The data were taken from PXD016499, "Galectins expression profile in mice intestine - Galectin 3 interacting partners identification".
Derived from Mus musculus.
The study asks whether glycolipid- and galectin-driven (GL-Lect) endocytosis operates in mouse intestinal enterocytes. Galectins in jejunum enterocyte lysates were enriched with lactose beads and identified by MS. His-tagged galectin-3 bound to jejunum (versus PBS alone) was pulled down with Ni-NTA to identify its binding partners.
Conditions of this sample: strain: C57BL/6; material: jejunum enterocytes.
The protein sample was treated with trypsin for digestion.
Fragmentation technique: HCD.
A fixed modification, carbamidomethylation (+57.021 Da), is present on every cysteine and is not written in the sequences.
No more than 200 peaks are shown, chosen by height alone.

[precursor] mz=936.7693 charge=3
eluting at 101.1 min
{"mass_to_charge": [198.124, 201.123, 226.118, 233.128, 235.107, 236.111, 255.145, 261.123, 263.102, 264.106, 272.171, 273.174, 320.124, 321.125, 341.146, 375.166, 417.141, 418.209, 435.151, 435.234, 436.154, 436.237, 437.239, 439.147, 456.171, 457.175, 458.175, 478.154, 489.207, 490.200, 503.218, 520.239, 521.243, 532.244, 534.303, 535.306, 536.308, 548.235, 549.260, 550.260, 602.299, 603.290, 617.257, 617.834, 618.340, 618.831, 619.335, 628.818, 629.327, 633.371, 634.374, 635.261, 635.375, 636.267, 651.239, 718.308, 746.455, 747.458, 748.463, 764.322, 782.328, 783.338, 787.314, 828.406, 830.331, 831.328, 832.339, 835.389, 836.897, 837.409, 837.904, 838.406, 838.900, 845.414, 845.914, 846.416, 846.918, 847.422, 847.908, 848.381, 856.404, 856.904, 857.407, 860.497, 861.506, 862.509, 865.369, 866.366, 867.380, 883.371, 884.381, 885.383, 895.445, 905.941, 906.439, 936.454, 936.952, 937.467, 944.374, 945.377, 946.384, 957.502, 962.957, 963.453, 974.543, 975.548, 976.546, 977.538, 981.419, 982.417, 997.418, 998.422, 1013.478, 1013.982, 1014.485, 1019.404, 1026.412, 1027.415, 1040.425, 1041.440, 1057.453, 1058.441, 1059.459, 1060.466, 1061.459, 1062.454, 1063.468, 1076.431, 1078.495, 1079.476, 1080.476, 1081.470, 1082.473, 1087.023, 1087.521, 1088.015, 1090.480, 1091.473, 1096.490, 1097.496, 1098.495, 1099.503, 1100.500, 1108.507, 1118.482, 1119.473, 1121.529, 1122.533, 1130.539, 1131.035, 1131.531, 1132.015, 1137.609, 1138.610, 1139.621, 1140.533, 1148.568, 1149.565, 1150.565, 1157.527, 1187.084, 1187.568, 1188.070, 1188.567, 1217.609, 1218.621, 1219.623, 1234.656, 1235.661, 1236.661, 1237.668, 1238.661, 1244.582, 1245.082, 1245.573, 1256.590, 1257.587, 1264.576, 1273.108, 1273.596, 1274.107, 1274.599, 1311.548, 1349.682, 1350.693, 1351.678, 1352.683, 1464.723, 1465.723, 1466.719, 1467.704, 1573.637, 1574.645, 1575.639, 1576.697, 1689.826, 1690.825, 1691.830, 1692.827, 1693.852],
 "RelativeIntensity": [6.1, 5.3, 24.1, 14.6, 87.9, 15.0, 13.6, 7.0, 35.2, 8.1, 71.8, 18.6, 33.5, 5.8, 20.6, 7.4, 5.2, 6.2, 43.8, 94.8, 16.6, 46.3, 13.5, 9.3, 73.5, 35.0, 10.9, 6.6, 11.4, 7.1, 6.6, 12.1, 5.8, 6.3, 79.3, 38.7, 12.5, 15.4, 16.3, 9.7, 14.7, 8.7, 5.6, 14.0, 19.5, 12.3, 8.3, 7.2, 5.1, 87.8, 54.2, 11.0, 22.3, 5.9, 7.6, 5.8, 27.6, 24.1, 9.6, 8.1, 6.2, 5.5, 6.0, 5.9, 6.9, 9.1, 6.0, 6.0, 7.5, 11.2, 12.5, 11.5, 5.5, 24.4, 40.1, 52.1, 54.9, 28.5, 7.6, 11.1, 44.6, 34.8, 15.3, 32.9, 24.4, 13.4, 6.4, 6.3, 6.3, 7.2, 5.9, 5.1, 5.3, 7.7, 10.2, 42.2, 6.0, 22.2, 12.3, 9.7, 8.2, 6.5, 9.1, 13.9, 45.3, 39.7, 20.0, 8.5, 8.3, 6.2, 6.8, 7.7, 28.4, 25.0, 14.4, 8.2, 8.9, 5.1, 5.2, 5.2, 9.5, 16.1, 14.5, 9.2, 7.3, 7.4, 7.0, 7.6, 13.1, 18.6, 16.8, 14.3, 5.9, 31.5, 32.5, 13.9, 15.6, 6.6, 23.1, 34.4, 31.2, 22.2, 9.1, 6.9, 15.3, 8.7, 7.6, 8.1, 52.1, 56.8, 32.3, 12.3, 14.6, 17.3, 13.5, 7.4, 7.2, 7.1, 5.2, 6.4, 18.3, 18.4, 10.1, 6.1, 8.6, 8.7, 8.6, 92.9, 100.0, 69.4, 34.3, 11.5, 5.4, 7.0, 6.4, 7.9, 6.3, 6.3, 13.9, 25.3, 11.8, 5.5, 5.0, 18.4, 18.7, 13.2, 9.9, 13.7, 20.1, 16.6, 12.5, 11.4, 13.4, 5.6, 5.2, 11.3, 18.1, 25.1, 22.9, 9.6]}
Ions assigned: 272.171 = y2, 435.234 = y3, 534.303 = y4, 633.371 = y5, 746.455 = y6, 860.497 = y7, 974.543 = y8, 1137.609 = y9, 1234.656 = y10, 617.834 = y10^2+, 906.439 = y15^2+, 963.453 = y16^2+, 1187.568 = y20^2+, 1273.596 = y22^2+, 263.102 = b2, 320.124 = b3, 435.151 = b4, 548.235 = b5, 635.261 = b6, 782.328 = b7, 883.371 = b8, 997.418 = b9, 1096.490 = b10, 1574.645 = b14, 255.145 = y2-NH3, 418.209 = y3-NH3, 957.502 = y8-NH3, 848.381 = y14-NH3^2+, 1264.576 = y22-H2O^2+, 417.141 = b4-H2O, 617.257 = b6-H2O, 764.322 = b7-H2O, 865.369 = b8-H2O, 1078.495 = b10-H2O, 1079.476 = b10-NH3, 235.107 = a2, 520.239 = a5, 198.124 = int(PQ-CO), 201.123 = int(LS), 226.118 = int(PQ), 233.128 = int(PY-CO), 261.123 = int(PY), 375.166 = int(NPY), 489.207 = int(NPYN), 236.111 = a2 M+1, 264.106 = b2 M+1, 273.174 = y2 M+1, 321.125 = b3 M+1, 436.154 = b4 M+1, 436.237 = y3 M+1, 437.239 = y3 M+2, 521.243 = a5 M+1, 535.306 = y4 M+1, 536.308 = y4 M+2, 618.340 = y10^2+ M+1, 634.374 = y5 M+1, 635.375 = y5 M+2, 636.267 = b6 M+1, 747.458 = y6 M+1, 748.463 = y6 M+2, 783.338 = b7 M+1, 861.506 = y7 M+1, 862.509 = y7 M+2, 866.366 = b8-H2O M+1, 884.381 = b8 M+1, 885.383 = b8 M+2, 975.548 = y8 M+1, 976.546 = y8 M+2, 998.422 = b9 M+1, 1080.476 = b10-NH3 M+1, 1081.470 = b10-NH3 M+2, 1082.473 = b10-NH3 M+3, 1138.610 = y9 M+1, 1139.621 = y9 M+2, 1188.070 = y20^2+ M+1, 1188.567 = y20^2+ M+2, 1235.661 = y10 M+1, 1236.661 = y10 M+2, 1237.668 = y10 M+3, 1274.107 = y22^2+ M+1, 1274.599 = y22^2+ M+2, 1575.639 = b14 M+1
Top candidate: DFGDLSFTNVPQDNPYNNLVVYPR plus an aluminium ion in place of three protons (+23.958 Da), site not determined
Chance of being right: 0.90
Species: Mus musculus